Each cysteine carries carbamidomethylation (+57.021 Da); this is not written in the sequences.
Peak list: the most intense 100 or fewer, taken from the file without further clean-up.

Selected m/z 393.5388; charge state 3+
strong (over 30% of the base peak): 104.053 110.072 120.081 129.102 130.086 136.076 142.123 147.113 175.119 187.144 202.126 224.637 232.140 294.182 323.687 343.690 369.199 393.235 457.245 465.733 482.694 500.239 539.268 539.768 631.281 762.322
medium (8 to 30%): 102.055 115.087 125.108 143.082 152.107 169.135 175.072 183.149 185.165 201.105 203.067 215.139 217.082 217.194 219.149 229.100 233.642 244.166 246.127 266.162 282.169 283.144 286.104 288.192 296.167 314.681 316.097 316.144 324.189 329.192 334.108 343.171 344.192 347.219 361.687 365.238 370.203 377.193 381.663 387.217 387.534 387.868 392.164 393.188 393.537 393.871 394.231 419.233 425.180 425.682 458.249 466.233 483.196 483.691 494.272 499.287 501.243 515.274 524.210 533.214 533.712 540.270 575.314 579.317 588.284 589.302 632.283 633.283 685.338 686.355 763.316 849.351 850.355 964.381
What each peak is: 147.113 is y1 +K, 294.182 is y2 +F, 457.245 is y3 +Y, 588.284 is y4 +M, 685.338 is y5 +P, 343.171 is y5 2+, 266.162 is b2 +HK, 494.272 is b4 +VE, 296.167 is b5 2+ +P, 361.687 is b6 2+ +M, 129.102 is y1-H2O, 130.086 is y1-NH3, 347.219 is b3-H2O, 387.534 is parent-H2O 3+, 393.537 is parent 3+, 392.164 is internal PMY, 102.055 is imm E, 104.053 is imm M, 110.072 is imm H, 120.081 is imm F, 136.076 is imm Y, 387.868 is parent-H2O 3+ isotope, 393.871 is parent 3+ isotope, 458.249 is y3 isotope
Peptide: HKVEPMYFK (confident, 99%)
PTMs: none
Chemical formula: C56H83N13O13S
Theoretical neutral mass: 1177.5954 Da
Precursor error: -0.7 ppm
Share of listed intensity explained: 31%
Bonds covered: 6 of 8
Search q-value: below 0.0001
Source protein: Cytoglobin (Cygb, Q9CX80)
Protein positions: 117-125
Stretches of unproven order: H1-K2, V3-E4

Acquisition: Sample: Mus musculus. Sample details: genotype: wild type; health: healthy. Enzyme: trypsin. Mass spectrometer: Q Exactive HF-X. Fragmentation method: HCD.